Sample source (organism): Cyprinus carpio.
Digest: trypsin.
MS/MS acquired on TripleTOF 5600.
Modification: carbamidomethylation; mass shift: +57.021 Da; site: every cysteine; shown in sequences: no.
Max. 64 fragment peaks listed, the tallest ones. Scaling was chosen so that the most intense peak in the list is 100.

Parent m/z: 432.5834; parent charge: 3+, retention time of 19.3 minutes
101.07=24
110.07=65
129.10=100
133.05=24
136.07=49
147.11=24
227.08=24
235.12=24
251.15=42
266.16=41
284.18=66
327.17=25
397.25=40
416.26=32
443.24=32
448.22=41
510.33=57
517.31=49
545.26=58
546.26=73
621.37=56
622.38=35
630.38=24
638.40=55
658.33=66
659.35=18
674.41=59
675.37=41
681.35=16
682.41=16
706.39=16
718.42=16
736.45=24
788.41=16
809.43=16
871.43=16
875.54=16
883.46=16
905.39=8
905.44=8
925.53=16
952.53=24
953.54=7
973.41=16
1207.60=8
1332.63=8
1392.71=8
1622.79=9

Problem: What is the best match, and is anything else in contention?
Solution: {"SKEEALQLIHK": 0.99}

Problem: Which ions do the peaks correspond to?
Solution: imm. Q 101.07 | imm. H 110.07 | y1 147.11 | y2-H2O 266.16 | y2 284.18 | b3-H2O 327.17 | y3 397.25 | y4 510.33 | b5 545.26 | y5-NH3 621.37 | y5 638.40 | b6 658.33

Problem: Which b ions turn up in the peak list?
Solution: b5 and b6.